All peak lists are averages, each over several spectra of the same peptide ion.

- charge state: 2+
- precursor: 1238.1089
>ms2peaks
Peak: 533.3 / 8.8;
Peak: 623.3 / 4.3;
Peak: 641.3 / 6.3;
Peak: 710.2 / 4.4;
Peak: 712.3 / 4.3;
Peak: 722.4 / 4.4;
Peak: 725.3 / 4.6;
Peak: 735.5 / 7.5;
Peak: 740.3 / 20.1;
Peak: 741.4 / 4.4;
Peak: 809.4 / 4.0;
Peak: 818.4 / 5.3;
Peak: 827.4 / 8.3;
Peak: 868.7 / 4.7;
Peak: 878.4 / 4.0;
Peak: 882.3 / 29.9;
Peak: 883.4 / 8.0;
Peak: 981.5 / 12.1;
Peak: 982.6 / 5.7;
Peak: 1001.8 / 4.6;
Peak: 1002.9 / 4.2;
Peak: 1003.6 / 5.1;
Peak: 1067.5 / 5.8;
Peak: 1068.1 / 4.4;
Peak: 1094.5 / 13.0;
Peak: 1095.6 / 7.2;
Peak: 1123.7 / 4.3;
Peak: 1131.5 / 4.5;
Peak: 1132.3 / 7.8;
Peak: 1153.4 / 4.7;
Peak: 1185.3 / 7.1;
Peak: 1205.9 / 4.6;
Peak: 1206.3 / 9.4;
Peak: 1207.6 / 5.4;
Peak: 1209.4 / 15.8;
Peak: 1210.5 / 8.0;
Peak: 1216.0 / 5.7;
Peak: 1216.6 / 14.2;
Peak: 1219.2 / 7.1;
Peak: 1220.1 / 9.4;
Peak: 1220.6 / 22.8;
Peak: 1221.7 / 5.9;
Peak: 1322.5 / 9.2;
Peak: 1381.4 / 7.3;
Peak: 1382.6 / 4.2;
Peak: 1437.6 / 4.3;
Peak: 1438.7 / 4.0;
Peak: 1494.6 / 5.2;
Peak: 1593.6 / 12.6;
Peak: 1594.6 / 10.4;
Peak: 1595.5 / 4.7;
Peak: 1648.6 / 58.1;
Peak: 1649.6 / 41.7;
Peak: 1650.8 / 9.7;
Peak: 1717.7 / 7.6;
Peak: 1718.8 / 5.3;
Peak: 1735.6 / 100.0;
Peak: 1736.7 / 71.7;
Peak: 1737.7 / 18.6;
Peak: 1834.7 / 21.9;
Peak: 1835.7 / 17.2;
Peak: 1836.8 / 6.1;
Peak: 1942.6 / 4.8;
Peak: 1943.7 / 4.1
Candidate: LVEEGIVSPNDLDLVM[+15.9949]SDGLGMR (98%)
PTMs: oxidation on M16 | Formula: C104H175N27O38S2 | Intensity explained: 72% | Protein match: Lambda-crystallin homolog (Cryl1, Q811X6) | Order not fixed by the main ion series: L1-E3, E4-I6, P9-N10, M16-D18, G19-R23
Peaks accounted for: 533.3 y5+ | 882.3 y8+ | 981.5 y9+ | 1094.5 y10+ | 1209.4 y11+ | 1322.5 y12+ | 1437.6 y13+ | 1648.6 y15+ | 1735.6 y16+ | 1834.7 y17+ | 1067.5 y20++ | 641.3 b6+ | 740.3 b7+ | 827.4 b8+ | 1153.4 b11+ | 1381.4 b13+ | 1494.6 b14+ | 1593.6 b15+ | 1717.7 y16-H2O+ | 623.3 b6-H2O+ | 722.4 b7-H2O+ | 809.4 b8-H2O+ | 712.3 a7+ | 741.4 b7+ 13C | 883.4 y8+ 13C | 982.6 y9+ 13C | 1095.6 y10+ 13C | 1210.5 y11+ 13C | 1382.6 b13+ 13C | 1438.7 y13+ 13C | 1594.6 b15+ 13C | 1649.6 y15+ 13C | 1736.7 y16+ 13C | 1835.7 y17+ 13C

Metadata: Sample species: Rattus norvegicus. Note that fragmentation was by CID. Fragment masses are of low resolution, good to about 0.5 m/z.